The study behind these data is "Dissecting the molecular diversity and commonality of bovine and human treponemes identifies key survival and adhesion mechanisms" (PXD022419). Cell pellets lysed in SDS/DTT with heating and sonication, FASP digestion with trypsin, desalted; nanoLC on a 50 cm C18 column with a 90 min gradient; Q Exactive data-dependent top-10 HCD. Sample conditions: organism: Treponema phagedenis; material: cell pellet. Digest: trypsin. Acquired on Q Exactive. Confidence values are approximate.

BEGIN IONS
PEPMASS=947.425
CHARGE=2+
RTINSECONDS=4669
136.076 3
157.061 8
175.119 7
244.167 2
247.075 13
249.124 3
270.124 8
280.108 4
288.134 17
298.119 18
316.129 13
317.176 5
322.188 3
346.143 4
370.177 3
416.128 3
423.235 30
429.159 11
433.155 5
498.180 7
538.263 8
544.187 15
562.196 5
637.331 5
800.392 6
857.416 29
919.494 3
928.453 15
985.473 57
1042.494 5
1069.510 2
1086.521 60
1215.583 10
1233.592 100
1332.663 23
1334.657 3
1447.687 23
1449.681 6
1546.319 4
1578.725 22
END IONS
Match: EWMDVFTGAGYVDTFR
Confidence in the match: 99%
Molecular formula: C87H120N20O26S | Theoretical neutral mass: 1892.8403 Da | Matched intensity: 89% | From protein: Exodeoxyribonuclease (exoA, A0A0B7GZ74) | Residues: 180-195 | Measured neutral mass: 1892.835 Da | Order not fixed by the main ion series: E1-W2
Peak annotations:
* 175.12 = y(1)
* 322.19 = y(2)
* 423.24 = y(3)
* 538.26 = y(4)
* 637.33 = y(5)
* 800.39 = y(6)
* 857.42 = y(7)
* 928.45 = y(8)
* 985.47 = y(9)
* 1086.52 = y(10)
* 1233.59 = y(11)
* 1332.66 = y(12)
* 1447.69 = y(13)
* 1578.73 = y(14)
* 316.13 = b(2)
* 562.20 = b(4)
* 1215.58 = y(11)-H2O
* 298.12 = b(2)-H2O
* 429.16 = b(3)-H2O
* 544.19 = b(4)-H2O
* 288.13 = a(2)
* 247.08 = internal MD
* 249.12 = internal FT
* 346.14 = internal MDV
* 433.16 = internal WMD
* 136.08 = imm. Y